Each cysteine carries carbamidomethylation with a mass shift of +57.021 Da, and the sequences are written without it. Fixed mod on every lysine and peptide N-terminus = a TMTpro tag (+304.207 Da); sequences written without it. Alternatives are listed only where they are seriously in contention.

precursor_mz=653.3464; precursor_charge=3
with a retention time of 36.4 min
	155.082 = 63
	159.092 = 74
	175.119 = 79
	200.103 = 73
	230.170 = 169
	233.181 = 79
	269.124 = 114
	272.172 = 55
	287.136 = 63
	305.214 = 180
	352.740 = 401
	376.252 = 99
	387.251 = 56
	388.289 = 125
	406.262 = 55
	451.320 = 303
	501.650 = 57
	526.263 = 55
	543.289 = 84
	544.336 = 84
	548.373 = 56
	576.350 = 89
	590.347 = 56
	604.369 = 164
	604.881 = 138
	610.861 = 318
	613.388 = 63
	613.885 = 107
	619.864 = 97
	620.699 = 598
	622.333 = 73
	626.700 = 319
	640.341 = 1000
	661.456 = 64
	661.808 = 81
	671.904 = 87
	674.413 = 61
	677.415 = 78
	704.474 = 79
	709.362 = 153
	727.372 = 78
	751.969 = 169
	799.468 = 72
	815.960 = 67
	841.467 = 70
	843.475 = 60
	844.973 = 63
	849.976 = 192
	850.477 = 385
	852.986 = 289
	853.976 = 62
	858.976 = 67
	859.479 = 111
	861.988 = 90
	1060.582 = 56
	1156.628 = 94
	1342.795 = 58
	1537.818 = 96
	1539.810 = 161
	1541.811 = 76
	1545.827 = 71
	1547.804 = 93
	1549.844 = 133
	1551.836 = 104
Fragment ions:
175.12  y1
543.29  y5
640.34  y6
376.25  b1
604.37  b3
576.35  b5^2+
526.26  y5-17
622.33  y6-18
709.36  y7-98
610.86  b6-98^2+
843.48  b11-98^2+
305.21  cleaved tag
Assignment: ALDKDS(+79.97)PPPSSR (near certain, 99%)
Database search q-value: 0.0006
From protein: B-cell lymphoma/leukemia 11B (BCL11B, Q9C0K0)
Location: 92-103

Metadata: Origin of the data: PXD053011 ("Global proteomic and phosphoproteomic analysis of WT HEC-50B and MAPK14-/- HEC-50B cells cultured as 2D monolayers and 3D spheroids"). Species: Homo sapiens. Conditions of this sample: strain: HEC-50B; material: cells; time: 12 days culture; extract: phosphopeptides (Fe-NTA enrichment); mixed conditions: wild type and MAPK14 knockout, 2D monolayer and 3D spheroid; fraction: 4. Proteolysis: trypsin. Precursors were fragmented using HCD; instrument: Orbitrap Exploris 480.